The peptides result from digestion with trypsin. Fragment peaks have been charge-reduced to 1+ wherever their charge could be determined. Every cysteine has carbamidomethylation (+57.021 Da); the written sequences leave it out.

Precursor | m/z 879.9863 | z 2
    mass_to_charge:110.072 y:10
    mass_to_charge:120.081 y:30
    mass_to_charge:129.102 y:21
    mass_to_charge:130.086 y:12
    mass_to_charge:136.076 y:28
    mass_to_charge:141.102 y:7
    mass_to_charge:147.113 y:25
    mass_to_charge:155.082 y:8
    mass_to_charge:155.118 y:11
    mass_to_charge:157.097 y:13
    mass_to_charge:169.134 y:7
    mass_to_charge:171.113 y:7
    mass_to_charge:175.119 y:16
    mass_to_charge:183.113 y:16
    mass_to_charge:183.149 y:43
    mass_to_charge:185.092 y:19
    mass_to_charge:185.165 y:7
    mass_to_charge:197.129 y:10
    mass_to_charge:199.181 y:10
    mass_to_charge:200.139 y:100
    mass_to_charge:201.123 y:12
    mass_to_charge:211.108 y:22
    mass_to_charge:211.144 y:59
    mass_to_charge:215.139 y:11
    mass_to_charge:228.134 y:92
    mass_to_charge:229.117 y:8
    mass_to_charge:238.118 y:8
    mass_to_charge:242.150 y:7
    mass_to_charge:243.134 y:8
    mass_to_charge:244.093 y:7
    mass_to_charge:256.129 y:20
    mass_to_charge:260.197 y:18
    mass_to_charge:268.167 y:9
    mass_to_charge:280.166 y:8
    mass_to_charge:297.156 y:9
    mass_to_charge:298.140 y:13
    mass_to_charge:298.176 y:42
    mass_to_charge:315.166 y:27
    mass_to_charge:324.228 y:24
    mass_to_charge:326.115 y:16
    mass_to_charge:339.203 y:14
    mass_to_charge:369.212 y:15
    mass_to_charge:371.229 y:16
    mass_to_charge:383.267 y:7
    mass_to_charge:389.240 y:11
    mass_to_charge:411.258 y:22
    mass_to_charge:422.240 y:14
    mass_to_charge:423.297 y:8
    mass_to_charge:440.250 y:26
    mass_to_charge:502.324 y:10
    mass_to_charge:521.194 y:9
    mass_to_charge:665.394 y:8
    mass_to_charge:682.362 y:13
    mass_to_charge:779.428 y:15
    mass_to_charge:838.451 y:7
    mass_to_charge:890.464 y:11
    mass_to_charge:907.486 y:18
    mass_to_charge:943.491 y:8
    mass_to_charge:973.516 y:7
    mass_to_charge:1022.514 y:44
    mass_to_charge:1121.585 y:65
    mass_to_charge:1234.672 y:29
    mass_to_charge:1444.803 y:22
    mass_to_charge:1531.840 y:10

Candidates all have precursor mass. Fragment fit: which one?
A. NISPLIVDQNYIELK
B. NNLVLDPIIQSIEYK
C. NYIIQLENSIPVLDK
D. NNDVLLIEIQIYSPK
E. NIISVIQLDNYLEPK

Choice A, NISPLIVDQNYIELK. Ion types: b and y; matched: 13 for A, 1 for B, 1 for C, 1 for D and 3 for E.

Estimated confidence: high, 99%
Peak assignments:
mz,ion
129.10,y1-18
130.09,y1-17
136.08,immonium Y
147.11,y1
157.10,int. SP-28
183.11,int. IS-18
183.15,int. PL-28
185.09,int. SP
200.14,a2
201.12,int. IS
211.11,b2-17
211.14,int. PL
215.14,int. IE-28
228.13,b2
243.13,int. IE
244.09,int. DQ
260.20,y2
280.17,int. ISP-18
297.16,b3-18
298.14,b3-17
298.18,int. ISP
315.17,b3
324.23,int. PLI
371.23,y3-18
389.24,y3
411.26,int. ISPL
423.30,int. PLIV
502.32,y4
779.43,y6
890.46,y7-17
907.49,y7
1022.51,y8
1121.59,y9
1234.67,y10
1444.80,y12
1531.84,y13